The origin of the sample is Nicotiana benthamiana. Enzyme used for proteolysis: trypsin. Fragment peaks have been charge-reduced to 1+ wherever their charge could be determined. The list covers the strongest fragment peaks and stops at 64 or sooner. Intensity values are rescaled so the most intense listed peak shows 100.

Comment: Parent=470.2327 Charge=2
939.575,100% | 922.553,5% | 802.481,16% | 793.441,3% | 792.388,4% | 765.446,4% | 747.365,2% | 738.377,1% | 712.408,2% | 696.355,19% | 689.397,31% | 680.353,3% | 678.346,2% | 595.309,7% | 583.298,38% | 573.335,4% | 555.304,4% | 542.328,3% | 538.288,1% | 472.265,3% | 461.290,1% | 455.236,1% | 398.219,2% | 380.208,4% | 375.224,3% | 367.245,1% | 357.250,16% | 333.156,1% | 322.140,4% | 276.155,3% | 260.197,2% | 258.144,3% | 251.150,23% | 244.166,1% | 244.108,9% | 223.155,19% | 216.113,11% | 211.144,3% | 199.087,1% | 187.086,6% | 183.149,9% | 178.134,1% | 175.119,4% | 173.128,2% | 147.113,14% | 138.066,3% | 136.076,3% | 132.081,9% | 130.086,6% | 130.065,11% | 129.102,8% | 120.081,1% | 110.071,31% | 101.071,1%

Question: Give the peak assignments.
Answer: y1-H2O at 129.102, y1-NH3 at 130.086, Imm-Y at 136.076, y1 at 147.113, a2 at 216.113, b2 at 244.108, y2-H2O at 258.144, y2 at 276.155, y3 at 375.224, y4 at 538.288, y5 at 595.309, y6-H2O at 678.346, y6 at 696.355

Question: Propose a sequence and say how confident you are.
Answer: GWTGYVEK
Match probability: 0.99